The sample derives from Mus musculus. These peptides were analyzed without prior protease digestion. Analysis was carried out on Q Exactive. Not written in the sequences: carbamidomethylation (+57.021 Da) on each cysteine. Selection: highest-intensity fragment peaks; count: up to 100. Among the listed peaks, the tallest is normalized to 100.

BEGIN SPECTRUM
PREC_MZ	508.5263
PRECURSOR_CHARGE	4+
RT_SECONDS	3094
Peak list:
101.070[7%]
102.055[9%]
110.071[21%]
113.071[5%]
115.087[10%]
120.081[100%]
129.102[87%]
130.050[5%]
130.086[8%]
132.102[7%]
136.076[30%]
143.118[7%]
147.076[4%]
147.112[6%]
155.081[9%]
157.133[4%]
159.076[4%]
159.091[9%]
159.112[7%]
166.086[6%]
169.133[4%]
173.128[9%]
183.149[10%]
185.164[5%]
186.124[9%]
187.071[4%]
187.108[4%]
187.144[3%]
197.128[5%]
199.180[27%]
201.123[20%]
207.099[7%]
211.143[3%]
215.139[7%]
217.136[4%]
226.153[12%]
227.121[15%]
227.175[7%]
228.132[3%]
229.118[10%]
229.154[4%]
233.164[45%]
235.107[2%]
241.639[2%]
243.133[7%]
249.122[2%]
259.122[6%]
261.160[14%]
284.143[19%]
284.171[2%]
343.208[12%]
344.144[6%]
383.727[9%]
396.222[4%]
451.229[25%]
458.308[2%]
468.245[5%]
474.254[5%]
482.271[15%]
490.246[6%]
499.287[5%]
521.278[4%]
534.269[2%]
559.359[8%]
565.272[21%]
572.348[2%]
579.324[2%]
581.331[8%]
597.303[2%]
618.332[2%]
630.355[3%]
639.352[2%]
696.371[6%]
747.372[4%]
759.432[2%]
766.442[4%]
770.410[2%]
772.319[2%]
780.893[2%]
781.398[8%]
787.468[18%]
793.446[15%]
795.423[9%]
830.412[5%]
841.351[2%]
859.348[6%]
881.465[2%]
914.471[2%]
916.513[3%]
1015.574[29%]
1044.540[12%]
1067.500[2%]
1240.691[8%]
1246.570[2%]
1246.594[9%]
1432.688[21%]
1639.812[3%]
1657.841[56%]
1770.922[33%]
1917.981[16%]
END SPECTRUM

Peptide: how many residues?
Number of residues: 18.

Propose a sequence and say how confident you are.
1. LFLPKSVSDYDGKLSSFK [99%]

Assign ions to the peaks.
- 120.081: imm(F)
- 129.102: y1-H2O
- 130.086: y1-NH3
- 136.076: imm(Y)
- 147.112: y1
- 233.164: a2
- 261.160: b2
- 383.727: y7²⁺
- 468.245: y4
- 499.287: PKSVS internal
- 581.331: y5
- 766.442: y7
- 780.893: y14²⁺
- 881.465: y8
- 1044.540: y9
- 1246.594: y11
- 1432.688: y13
- 1639.812: y15-H2O
- 1657.841: y15
- 1770.922: y16
- 1917.981: y17

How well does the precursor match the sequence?
Computed m/z 508.5254, giving +1.8 ppm error.